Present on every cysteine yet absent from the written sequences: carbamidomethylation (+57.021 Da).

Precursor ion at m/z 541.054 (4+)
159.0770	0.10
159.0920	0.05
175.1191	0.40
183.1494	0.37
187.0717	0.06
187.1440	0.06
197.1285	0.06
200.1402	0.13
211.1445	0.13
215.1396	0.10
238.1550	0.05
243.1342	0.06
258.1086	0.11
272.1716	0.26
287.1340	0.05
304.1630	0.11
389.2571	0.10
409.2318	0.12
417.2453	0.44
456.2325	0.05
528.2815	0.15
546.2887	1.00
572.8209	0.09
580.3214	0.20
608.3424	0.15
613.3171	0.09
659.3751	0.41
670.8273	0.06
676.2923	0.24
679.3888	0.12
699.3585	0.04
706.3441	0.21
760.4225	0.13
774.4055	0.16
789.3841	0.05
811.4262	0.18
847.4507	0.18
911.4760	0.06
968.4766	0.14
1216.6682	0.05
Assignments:
ion	m/z
internal AD-CO	159.0770
y1	175.1191
internal AD	187.0717
internal TI-CO	187.1440
internal TI-H2O	197.1285
internal TI	215.1396
internal EL	243.1342
internal ADA	258.1086
y2-NH3	287.1340
y2	304.1630
b3	389.2571
y3	417.2453
y4-H2O	528.2815
y4	546.2887
b10++	572.8209
b11++	608.3424
y5	659.3751
y6	760.4225
y7	847.4507
Rank 1: KFIQKELADAAVSTIEIER
Estimated confidence: firm
Modifications: none; Chemical formula: C96H161N25O31; Intensity explained: 58%; Bonds covered: 10 of 18; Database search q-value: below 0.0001; Protein's organism: Streptococcus mutans; Residues whose order the peaks leave open: K1-I3, Q4-A10

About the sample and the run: The biological source of the sample is Streptococcus mutans serotype C. Experimental condition: material: cytoplasmic membrane; medium: Terleckyj defined medium; genotype: sfp deletion. Proteolysis was carried out with trypsin. The instrument used was Q Exactive HF.